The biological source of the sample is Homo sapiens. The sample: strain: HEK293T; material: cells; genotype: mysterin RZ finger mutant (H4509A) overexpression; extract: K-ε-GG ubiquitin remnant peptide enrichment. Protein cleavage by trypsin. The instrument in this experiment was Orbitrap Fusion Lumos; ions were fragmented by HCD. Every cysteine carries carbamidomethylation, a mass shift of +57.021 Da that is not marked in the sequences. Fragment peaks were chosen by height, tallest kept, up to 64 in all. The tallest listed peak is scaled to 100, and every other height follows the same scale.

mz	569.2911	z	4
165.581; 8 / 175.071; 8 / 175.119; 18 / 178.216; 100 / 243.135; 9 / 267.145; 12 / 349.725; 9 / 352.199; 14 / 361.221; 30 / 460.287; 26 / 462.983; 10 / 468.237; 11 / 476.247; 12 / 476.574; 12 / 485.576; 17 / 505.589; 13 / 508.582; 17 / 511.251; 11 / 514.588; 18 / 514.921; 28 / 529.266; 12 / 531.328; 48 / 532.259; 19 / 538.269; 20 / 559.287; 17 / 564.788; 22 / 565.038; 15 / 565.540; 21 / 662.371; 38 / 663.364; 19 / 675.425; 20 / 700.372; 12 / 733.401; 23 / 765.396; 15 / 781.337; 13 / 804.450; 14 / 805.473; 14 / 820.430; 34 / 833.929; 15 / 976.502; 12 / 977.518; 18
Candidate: DSGHLVHK(gg)DTLHSAMAVVSR
Match probability: 0.90
Molecular formula: C95H156N32O31S
Error: +0.8 ppm
Explained intensity: 45%
Bonds covered: 7 of 19
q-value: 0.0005
Precursor neutral mass: 2273.135 Da
Order taken from the database: D1-H12, V18-S19
Fragment matches: 175.071 = a2+, 175.119 = y1+, 352.199 = int(TLH), 361.221 = y3+, 460.287 = y4+, 485.576 = b12+++, 514.588 = b13+++, 514.921 = b13+++ 13C, 531.328 = y5+, 538.269 = b14+++, 564.788 = precursor-H2O++++, 565.038 = precursor-NH3++++, 662.371 = y6+, 733.401 = y7+, 820.430 = y8+